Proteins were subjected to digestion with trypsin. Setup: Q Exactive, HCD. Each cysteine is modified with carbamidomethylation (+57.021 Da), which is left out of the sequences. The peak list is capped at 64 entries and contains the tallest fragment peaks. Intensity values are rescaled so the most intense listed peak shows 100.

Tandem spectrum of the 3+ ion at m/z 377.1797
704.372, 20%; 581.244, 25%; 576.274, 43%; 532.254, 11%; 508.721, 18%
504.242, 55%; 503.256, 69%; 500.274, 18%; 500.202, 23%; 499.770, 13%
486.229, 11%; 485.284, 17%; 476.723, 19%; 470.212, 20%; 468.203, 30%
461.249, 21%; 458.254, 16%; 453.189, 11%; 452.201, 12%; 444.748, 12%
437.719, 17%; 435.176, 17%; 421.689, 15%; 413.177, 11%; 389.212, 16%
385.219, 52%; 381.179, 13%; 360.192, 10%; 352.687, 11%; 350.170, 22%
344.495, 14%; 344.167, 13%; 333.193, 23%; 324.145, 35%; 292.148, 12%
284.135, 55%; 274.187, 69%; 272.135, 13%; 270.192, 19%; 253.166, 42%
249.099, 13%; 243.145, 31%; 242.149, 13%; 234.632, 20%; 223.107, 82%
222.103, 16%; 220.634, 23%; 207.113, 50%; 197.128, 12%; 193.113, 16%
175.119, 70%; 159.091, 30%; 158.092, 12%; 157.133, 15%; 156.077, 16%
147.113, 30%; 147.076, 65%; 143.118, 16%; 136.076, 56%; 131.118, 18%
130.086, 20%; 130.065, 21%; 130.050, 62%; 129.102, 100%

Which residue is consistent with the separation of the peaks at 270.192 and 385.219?
It works out to 115.027, which fits aspartate (D) (residue mass 115.027).

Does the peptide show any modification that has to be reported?
Yes: oxidation on M4.

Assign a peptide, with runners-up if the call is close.
- IRDM[Oxidation]QWHQ (almost certain)

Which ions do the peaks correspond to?
130.050,y(1)-NH3
147.076,y(1)
159.091,immonium W
193.113,b(3)(2+)
253.166,b(2)-NH3
270.192,b(2)
284.135,y(2)
385.219,b(3)
452.201,y(3)-H2O
453.189,y(3)-NH3
470.212,y(3)
476.723,y(7)-CH4SO(2+)
500.202,y(7)-NH3(2+)
508.721,y(7)(2+)
532.254,b(4)
581.244,y(4)-NH3

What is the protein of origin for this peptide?
Beta-crystallin B2 (CRYBB2, P43320), residues 190 to 197.